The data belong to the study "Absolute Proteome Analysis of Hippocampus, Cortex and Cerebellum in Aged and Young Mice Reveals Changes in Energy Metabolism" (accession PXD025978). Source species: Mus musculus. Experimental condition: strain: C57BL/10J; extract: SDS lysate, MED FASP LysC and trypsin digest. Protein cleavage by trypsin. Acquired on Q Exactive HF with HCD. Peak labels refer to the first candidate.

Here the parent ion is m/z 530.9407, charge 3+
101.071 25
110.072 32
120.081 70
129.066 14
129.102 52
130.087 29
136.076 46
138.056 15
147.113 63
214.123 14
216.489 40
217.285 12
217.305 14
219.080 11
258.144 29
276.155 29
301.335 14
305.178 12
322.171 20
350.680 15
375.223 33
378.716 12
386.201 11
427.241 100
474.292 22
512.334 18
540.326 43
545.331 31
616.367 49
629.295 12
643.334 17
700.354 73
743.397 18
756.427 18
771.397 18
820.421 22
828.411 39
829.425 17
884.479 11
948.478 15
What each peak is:
427.24  b4
700.35  b7
147.11  y1
129.10  y1-H2O
616.37  y6
540.33  b5
828.41  b9
375.22  y3
545.33  y5
258.14  y2-H2O
130.09  y1-NH3
276.16  y2
101.07  Imm-Q
474.29  y4
820.42  y8
322.17  b6²⁺
771.40  b8
756.43  y8-CH4SO
743.40  a8
643.33  b6
350.68  b7²⁺
948.48  y10
129.07  int GA
214.12  b4²⁺
219.08  int M[+15.9949]A
386.20  b8²⁺
884.48  y10-CH4SO
Candidate: RAAQLCGAGM[+15.9949]AAVVEK, almost certain
Molecular formula: C65H115N21O21S2 | Calculated monoisotopic mass: 1589.8018 Da | Mass error: -0.9 ppm | Share of listed intensity explained: 72% | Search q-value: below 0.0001 | Stretches of unproven order: R1-Q4